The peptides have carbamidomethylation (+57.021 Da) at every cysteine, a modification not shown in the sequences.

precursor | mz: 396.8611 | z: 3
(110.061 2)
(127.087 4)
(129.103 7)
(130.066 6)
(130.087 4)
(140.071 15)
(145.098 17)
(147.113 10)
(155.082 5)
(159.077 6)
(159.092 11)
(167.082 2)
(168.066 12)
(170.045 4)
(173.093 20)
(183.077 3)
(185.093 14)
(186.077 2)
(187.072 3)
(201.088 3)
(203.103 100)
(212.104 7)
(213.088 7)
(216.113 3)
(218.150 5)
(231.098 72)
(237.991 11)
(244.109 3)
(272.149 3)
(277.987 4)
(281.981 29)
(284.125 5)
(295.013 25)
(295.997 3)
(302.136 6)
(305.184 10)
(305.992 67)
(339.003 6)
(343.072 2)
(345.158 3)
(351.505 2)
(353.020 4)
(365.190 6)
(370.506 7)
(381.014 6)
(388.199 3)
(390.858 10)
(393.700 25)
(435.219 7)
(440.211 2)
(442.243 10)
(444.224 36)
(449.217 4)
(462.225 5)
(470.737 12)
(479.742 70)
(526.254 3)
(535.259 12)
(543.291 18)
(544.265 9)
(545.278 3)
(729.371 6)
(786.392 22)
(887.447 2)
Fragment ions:
129.103 → y1-H2O
130.087 → y1-NH3
145.098 → AT-CO internal
147.113 → y1
155.082 → AT-H2O internal
159.077 → TG internal
159.092 → immonium W
173.093 → AT internal
183.077 → EA-H2O internal
201.088 → EA internal
203.103 → a2
213.088 → b2-H2O
216.113 → GW-CO internal
218.150 → y2
231.098 → b2
244.109 → GW internal
272.149 → y5++
284.125 → b3-H2O
302.136 → b3
305.184 → y3
345.158 → TGW internal
365.190 → y6++
390.858 → prec-H2O+++
393.700 → y7++
435.219 → y8-H2O++
442.243 → y4
444.224 → y8++
470.737 → y9-H2O++
479.742 → y9++
535.259 → y10-H2O++
543.291 → y5
544.265 → y10++
729.371 → y6
786.392 → y7
887.447 → y8
Sequence: TEATGWTHSAK
Reliability: confident
Alternative assignments: nothing close
Elemental formula: C51H77N15O18 | Calculated mass: 1187.5571 Da | Precursor error: +3.7 ppm | Share of listed intensity explained: 68% | Precursor neutral mass: 1187.561 Da | Residues whose order the peaks leave open: none

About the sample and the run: The sample was prepared from Homo sapiens. Precursors were fragmented using HCD.